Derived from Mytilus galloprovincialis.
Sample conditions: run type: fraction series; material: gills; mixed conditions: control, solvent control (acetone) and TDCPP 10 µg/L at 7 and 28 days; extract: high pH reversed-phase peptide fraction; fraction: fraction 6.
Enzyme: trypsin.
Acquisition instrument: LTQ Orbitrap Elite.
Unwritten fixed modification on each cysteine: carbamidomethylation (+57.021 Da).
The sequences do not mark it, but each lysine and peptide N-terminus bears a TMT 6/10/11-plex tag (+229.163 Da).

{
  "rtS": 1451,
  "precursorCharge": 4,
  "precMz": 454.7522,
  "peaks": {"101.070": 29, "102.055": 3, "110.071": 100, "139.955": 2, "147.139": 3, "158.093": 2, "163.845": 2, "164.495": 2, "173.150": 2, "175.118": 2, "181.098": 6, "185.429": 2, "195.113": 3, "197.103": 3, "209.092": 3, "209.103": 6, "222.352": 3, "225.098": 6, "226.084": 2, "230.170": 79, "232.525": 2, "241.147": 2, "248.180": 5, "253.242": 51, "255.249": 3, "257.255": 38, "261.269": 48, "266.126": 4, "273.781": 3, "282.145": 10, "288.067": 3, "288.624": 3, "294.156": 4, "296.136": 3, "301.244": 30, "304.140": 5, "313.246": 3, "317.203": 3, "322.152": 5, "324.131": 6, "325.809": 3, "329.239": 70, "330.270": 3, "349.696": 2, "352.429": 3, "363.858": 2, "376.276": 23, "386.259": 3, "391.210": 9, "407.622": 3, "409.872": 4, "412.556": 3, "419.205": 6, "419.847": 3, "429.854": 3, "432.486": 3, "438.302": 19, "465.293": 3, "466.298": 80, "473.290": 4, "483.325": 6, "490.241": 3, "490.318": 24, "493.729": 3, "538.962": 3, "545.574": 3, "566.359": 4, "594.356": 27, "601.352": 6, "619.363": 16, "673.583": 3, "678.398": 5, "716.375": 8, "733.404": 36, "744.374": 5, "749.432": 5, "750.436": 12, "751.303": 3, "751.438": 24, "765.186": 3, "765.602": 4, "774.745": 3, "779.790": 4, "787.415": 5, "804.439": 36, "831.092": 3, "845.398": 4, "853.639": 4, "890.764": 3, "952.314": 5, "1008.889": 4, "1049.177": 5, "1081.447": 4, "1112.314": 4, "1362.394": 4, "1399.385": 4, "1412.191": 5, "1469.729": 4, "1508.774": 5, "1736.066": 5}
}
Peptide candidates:
#1 VHQPPSHANENK 0.99
Chemical formula: C73[13C]8H128N22[15N]2O23 | Monoisotopic mass: 1814.9793 Da | Precursor error: +0.2 ppm | Explained intensity: 62% | Cleavages seen: 8 of 11 | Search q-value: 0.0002 | Residues whose order the peaks leave open: P4-H7
Annotated peaks: 110.071 H immonium | 466.298 b2 | 230.170 whole tag | 329.239 b1 | 804.439 y5 | 733.404 y4 | 301.244 a1 | 101.070 Q immonium | 594.356 b3 | 490.318 y2 | 376.276 y1 | 438.302 a2 | 619.363 y3 | 282.145 int. PPS | 716.375 y4-NH3 | 419.205 int. PPSH | 601.352 y3-H2O | 209.103 int. HA | 225.098 int. SH | 787.415 y5-NH3 | 304.140 int. PSH-H2O | 322.152 int. PSH | 744.374 y11^2 | 566.359 a3 | 266.126 int. HQ | 473.290 y2-NH3 | 102.055 E immonium | 296.136 int. SHA | 197.103 int. SH-CO | 195.113 int. PP | 490.241 int. PPSHA